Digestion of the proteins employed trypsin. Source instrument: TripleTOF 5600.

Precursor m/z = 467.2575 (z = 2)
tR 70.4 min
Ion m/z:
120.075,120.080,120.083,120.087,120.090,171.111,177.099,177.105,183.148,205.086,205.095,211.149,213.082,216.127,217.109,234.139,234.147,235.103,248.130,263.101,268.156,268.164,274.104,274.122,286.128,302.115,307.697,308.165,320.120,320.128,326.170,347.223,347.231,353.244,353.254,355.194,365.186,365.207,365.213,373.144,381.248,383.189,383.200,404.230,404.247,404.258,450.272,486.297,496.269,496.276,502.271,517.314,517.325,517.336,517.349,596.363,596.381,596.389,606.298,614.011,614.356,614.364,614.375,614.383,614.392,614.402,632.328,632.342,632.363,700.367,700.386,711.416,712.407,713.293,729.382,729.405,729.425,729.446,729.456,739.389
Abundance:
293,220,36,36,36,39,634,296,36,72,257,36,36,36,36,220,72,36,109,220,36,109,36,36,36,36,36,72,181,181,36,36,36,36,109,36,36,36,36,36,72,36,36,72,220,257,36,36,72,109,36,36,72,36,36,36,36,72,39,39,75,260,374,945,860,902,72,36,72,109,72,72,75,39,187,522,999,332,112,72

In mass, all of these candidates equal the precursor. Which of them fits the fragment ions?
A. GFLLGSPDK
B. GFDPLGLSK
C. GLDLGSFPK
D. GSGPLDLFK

Candidate B, GFDPLGLSK.

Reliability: 0.99
Labelled peaks: 234.147 y2+, 347.231 y3+, 404.247 y4+, 517.336 y5+, 614.383 y6+, 307.697 y6++, 729.405 y7+, 365.213 y7++, 205.095 b2+, 320.120 b3+, 700.367 b7+, 596.381 y6-H2O+, 711.416 y7-H2O+, 302.115 b3-H2O+, 177.105 a2+, 268.164 PLG internal, 326.170 DPL internal, 381.248 PLGL internal, 120.080 F immonium